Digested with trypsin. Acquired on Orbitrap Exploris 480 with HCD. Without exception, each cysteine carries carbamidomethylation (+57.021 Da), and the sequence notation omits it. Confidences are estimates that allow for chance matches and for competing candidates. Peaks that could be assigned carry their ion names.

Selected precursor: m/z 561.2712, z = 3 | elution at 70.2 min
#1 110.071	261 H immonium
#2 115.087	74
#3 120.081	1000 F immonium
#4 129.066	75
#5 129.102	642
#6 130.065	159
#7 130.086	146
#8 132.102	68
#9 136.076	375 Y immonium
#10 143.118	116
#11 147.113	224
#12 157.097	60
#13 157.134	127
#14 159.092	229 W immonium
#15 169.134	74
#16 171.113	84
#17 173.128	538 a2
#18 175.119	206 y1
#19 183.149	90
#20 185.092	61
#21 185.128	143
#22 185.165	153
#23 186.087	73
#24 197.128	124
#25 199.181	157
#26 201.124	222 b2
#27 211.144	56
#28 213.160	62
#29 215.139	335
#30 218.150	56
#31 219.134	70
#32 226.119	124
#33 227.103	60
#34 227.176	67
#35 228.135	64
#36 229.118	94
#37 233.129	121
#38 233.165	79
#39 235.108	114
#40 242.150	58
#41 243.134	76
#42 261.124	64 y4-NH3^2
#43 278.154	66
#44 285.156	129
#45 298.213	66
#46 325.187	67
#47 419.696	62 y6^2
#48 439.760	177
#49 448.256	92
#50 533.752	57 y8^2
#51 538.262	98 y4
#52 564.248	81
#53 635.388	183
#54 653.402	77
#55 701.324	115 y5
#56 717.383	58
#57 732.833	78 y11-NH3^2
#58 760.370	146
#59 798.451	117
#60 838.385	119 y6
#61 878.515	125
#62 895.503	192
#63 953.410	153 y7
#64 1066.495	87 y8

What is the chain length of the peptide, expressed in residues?
Length: 13 residues.

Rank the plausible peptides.
#1 SLQTWLDHYFSER (99%)

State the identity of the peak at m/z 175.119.
m/z 175.119 represents y1, namely the last residue (R), charge 1+.

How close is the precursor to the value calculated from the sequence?
Theory gives m/z 561.2705; the error is then +1.3 ppm.

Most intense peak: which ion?
Ion F immonium is the peak at m/z 120.081: the immonium ion of phenylalanine.